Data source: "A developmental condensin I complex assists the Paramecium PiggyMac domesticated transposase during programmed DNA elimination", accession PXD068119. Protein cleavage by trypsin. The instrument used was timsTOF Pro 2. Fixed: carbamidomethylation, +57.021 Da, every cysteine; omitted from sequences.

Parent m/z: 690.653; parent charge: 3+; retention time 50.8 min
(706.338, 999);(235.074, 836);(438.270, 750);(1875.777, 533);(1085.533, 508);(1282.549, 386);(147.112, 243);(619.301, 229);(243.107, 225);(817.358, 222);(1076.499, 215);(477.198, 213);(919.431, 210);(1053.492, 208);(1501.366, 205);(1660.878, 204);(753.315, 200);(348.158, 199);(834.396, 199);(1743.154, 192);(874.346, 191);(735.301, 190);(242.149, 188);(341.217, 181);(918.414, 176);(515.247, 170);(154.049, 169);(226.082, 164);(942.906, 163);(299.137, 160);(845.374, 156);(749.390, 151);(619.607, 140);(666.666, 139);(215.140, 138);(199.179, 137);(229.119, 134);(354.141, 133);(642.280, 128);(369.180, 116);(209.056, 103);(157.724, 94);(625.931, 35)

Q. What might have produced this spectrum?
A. {"SM(ox)LEEFLQNQQSSQEQK": "99%"}

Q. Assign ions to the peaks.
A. 147.112 -> y1+, 235.074 -> b2+, 348.158 -> b3+, 477.198 -> b4+, 515.247 -> y4-NH3+, 619.301 -> y5+, 706.338 -> y6+, 735.301 -> b6-H2O+, 753.315 -> b6+, 817.358 -> y7-NH3+, 834.396 -> y7+, 1076.499 -> y9+

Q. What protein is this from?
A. Chromo domain-containing protein (GSPATT00003624001, A0E644), residues 53 to 69.

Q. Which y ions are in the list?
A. y1, y5, y6, y7 and y9.